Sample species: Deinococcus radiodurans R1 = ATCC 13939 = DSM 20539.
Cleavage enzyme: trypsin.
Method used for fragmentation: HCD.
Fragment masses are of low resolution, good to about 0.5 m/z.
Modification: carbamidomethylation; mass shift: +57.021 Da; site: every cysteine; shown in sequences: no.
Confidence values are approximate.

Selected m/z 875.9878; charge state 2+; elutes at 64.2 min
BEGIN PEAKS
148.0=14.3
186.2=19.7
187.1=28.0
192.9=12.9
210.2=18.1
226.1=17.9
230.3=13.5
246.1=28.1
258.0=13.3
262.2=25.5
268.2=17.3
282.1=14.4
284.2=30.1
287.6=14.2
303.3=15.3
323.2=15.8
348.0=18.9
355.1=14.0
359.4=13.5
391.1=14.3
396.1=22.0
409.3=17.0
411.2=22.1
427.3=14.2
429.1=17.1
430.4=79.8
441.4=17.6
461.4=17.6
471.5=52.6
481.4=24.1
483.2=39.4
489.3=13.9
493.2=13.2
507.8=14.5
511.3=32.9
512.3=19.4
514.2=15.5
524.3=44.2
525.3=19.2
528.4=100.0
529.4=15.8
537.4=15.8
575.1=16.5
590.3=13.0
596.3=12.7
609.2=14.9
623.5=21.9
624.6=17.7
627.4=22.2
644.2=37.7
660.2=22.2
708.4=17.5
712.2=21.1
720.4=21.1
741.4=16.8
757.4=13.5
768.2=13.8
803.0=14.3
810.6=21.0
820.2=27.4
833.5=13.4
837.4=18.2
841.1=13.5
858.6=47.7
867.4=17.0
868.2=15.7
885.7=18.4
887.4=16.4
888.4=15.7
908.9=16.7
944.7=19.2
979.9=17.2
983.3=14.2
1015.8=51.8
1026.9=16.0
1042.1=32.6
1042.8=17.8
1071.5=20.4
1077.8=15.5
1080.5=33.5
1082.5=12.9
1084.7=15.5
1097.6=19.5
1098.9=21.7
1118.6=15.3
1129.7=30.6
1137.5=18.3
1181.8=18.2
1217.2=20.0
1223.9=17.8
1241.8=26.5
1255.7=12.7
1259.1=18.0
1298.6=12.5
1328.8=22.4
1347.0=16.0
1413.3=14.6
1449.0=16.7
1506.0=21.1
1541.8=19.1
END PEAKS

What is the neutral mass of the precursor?
1749.961 Da, from (m/z − 1.00728) × 2.

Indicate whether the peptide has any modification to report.
No, none to report.

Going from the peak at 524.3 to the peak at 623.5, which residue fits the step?
The residue mass of valine (V) is 99.1, which matches the gap of 99.2.

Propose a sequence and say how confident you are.
LPQGQVLASETVGPAVGK - high, 99%

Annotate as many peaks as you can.
303.3: y3, 471.5: y5, 528.4: y6, 627.4: y7, 944.7: y10, 1015.8: y11, 396.1: b4, 524.3: b5, 623.5: b6, 1223.9: b12, 1449.0: b15, 186.2: y2-H2O, 867.4: prec-H2O^2, 525.3: b5 iso1, 529.4: y6 iso1

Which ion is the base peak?
m/z: 528.4 | Ion: y6 | Description: the last 6 residues (GPAVGK), charge 1+

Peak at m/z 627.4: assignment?
Peak m/z 627.4 -> y7: the last 7 residues (VGPAVGK), charge 1+.

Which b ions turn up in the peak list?
b4, b5, b6, b12 and b15.